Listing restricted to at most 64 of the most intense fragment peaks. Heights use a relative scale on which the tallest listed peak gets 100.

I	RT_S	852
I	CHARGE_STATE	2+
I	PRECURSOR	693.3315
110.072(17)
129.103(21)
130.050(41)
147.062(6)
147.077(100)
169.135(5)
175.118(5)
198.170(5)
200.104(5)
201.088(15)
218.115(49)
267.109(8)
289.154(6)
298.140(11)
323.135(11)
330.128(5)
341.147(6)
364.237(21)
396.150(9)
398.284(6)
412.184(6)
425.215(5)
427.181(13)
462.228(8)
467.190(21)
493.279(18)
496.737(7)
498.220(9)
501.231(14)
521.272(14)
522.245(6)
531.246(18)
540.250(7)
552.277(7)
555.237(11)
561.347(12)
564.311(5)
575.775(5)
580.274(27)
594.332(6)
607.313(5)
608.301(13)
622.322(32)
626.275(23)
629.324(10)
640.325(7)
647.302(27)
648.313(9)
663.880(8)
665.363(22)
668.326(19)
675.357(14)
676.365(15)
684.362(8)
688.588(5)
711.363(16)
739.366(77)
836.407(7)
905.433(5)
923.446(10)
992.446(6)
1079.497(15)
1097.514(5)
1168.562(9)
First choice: APAEEQLPSSSAAQ
Certainty: 99%
Chemical formula: C57H92N16O24; Calculated mass: 1384.6470 Da; From protein: Uncharacterized protein (DEACI_2559, A0A8S0VXN0); Location: 105-118; Taxon: Acididesulfobacillus acetoxydans; Measured neutral mass: 1384.648 Da
Matched peaks:
  147.077 y1
  739.366 b7
  218.115 y2
  130.050 y1-17
  647.302 y7
  626.275 b6
  668.326 internal-PAEEQL
  1079.497 b11-18
  201.088 y2-17
  501.231 internal-PSSSAA
  427.181 internal-PAEE
  298.140 internal-PAE
  923.446 b9
  1168.562 b12
  498.220 b5
  836.407 b8
  289.154 y3
  1097.514 b11
  200.104 y2-18
  905.433 b9-18
  330.128 internal-AEE

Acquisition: The sample under study is from Acididesulfobacillus acetoxydans. Sample details: strain: DSM 29876; material: cells; medium: anoxic basal medium with glycerol and yeast extract; time: mid-exponential phase; treatment: sulfate as electron acceptor (20 mM sulfate). Digestion: trypsin. Recorded with HCD fragmentation (instrument: Orbitrap Exploris 480).